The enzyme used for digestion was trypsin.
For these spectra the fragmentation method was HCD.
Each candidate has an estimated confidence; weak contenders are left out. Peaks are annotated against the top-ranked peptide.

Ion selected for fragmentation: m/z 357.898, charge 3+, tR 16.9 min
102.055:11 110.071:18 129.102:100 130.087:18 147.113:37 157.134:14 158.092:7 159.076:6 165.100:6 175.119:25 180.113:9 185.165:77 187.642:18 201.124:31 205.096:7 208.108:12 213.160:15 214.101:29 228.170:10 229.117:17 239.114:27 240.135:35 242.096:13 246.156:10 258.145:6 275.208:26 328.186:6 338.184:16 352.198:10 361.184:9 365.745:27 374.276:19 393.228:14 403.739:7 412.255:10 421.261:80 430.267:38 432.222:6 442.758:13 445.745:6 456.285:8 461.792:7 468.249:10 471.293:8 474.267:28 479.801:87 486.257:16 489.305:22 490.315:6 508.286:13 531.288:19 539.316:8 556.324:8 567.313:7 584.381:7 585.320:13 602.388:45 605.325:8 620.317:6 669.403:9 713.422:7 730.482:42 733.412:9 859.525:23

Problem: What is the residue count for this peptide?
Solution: It contains 9 residues.

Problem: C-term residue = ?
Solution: Lysine (K).

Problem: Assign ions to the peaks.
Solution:
mz,ion
147.113,y1 +K
275.208,y2 +K
374.276,y3 +V
187.642,y3^2+
489.305,y4 +D
602.388,y5 +L
730.482,y6 +K
365.745,y6^2+
859.525,y7 +E
430.267,y7^2+
479.801,y8^2+ +V
213.160,b2 +LV
129.102,y1-H2O
130.087,y1-NH3
471.293,y4-H2O
584.381,y5-H2O
421.261,y7-H2O^2+
185.165,a2
201.124,int. VE-CO
228.170,int. VK
229.117,int. VE
240.135,int. EK-H2O
258.145,int. EK
328.186,int. LDV
456.285,int. KLDV
486.257,int. EKLD
102.055,E immonium

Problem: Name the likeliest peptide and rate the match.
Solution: LVEKLDVKK (0.99)

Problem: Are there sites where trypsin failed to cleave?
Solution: Missed after K4 and K8; count 2.

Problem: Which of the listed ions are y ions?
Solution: y1, y2, y3, y4, y5, y6, y7 and y8.

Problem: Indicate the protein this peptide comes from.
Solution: Fermitin family homolog 2 (FERMT2, Q96AC1), residues 48 to 56.

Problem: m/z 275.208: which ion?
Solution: m/z: 275.208 | Ion: y2 | Description: the last 2 residues (KK), charge 1+